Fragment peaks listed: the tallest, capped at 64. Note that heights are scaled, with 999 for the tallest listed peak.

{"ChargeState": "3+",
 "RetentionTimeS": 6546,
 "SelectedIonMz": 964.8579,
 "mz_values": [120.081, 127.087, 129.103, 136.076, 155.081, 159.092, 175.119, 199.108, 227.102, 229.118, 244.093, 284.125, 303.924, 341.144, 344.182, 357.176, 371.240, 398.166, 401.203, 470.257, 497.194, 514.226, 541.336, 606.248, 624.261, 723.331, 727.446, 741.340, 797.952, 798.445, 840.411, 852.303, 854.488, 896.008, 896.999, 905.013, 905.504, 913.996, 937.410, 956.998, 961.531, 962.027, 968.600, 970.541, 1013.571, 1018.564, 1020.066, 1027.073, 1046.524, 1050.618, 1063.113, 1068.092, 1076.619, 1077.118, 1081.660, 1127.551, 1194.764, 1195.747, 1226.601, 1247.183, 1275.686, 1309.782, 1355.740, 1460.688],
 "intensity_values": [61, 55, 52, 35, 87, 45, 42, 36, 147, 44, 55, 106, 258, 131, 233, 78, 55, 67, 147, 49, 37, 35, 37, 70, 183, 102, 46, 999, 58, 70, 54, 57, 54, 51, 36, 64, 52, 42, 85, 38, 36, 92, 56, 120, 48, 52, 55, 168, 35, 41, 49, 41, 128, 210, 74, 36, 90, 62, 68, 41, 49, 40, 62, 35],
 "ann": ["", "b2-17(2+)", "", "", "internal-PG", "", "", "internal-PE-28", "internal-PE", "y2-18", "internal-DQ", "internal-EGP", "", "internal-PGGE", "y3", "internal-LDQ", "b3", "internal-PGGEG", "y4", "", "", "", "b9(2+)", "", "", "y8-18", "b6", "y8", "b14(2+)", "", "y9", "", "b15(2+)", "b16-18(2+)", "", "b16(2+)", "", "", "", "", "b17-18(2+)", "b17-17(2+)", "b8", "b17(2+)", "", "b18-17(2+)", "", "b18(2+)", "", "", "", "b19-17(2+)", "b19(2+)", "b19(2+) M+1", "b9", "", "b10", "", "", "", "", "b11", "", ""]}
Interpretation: RITKLDQILLN[+0.9840]GNNITMLVPGGEGPEV, 0.90
Theoretical neutral mass: 2891.5426 Da
Explained intensity: 68%
Species: Mus musculus
Observed mass: 2891.552 Da

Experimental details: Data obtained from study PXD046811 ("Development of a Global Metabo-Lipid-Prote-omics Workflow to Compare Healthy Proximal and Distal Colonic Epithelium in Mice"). The sample analysed here came from Mus musculus. Conditions of this sample: genotype: wild type; health: healthy. Digested with trypsin. Instrument: Q Exactive HF-X, HCD.